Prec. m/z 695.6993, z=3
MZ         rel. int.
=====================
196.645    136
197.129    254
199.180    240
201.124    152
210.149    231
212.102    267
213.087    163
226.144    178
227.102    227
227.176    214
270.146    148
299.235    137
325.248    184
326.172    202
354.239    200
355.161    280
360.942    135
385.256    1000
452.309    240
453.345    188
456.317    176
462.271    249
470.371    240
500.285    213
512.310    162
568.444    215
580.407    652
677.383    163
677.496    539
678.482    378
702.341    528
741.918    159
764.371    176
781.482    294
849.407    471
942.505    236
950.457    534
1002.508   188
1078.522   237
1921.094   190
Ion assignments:
ion	m/z
a2	199.180
b2	227.176
int. PLD	326.172
int. PEQ	355.161
y3	385.256
b4	456.317
y4	500.285
y6	702.341
b7	781.482
y7	849.407
y8	950.457
y9	1078.522
First choice: LLKTPLDPEQTFSDDPLR
Confidence: 0.99
Modifications: none
Molecular formula: C93H149N23O31
Precursor error: -1.4 ppm
Share of listed intensity explained: 41%
Bonds covered: 9 of 17
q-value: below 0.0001
Source protein: PolyA polymerase family protein (CT0990, Q8KDQ5)
Residues: 157-174
Species: Chlorobaculum tepidum
Measured neutral mass: 2084.076 Da

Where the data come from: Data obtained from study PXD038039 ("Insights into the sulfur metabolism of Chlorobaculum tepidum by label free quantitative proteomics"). The sample under study is from Chlorobaculum tepidum TLS. Experimental condition: material: whole cell lysate; time: 40 hours post incubation. The proteins underwent trypsin digestion. The experiment used HCD for fragmentation.